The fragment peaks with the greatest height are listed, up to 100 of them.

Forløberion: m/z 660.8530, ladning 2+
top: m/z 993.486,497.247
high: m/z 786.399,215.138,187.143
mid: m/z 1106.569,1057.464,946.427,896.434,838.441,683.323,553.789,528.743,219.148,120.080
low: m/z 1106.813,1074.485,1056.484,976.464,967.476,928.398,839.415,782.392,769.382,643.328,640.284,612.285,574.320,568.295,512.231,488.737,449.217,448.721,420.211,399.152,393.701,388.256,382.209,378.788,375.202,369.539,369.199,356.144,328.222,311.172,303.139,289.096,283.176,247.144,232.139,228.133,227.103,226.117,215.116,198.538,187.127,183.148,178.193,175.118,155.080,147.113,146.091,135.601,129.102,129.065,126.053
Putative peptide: TILPGGVADQHGR, probability 0.99
PTMs: none
Precursor mass error: -2.4 ppm
Matched intensity: 65%
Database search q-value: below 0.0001
Measured neutral mass: 1319.691 Da
Residues whose order the peaks leave open: T1-I2, D9-Q10
Peak labels:
internal-PG	155.080
y1	175.118
a2	187.143
y2-NH3	215.116
b2	215.138
internal-GVA	228.133
y2	232.139
internal-PGGV	311.172
b3	328.222
y3	369.199
internal-PGGVA	382.209
y8++	420.211
y9++	448.721
y10-NH3++	488.737
y10++	497.247
y11++	553.789
y5	612.285
y6	683.323
y7	782.392
y8	839.415
y9	896.434
y10-NH3	976.464
y10	993.486
y11	1106.569

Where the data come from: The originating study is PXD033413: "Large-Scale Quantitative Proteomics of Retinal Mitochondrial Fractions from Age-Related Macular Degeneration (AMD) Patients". The sample under study is from Homo sapiens. The sample: material: retinal pigment epithelium, organelle-enriched fraction; clinical group: no AMD (Minnesota Grading System stage 1). Cleaved with trypsin. The instrument in this experiment was Orbitrap Fusion Lumos.